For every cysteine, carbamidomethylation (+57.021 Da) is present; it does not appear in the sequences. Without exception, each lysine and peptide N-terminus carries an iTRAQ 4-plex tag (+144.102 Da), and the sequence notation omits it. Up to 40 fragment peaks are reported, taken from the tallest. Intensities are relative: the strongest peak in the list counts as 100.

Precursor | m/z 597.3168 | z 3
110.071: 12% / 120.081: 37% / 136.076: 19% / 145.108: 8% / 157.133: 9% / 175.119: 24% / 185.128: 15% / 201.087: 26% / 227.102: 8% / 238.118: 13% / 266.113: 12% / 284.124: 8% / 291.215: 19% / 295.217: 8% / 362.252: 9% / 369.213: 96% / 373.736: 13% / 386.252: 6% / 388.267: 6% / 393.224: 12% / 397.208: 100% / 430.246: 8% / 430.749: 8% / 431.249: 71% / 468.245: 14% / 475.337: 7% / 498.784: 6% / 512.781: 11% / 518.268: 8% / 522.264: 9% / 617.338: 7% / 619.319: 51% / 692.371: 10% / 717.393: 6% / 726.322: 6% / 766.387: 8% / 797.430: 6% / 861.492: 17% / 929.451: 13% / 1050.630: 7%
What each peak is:
y_1	175.119
y_3	393.224
y_4	522.264
y_5	619.319
y_6	766.387
y_7	929.451
b_4²⁺	373.736
b_5	861.492
b_5²⁺	431.249
b_6²⁺	512.781
immonium F	120.081
immonium Y	136.076
cleaved tag	145.108
Shortlist:
* SKIEDYFPEFAR, 99%
Modified residues: only the fixed ones | Formula: C78[13C]6H124N18[15N]2O23 | Calculated monoisotopic mass: 1788.9290 Da | Precursor error: -0.3 ppm | Share of listed intensity explained: 40% | Bonds covered: 7 of 11 | Taxon: Mus musculus | Residues whose order the peaks leave open: S1-E4, F10-A11

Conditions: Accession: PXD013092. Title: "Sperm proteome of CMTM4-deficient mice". Taxon: Mus musculus. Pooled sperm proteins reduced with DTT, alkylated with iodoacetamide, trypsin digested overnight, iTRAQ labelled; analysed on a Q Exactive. Experimental condition: material: sperm; itraq mix: Cmtm4 knockout and wild type. Protease used: trypsin. Note that the instrument was Q Exactive.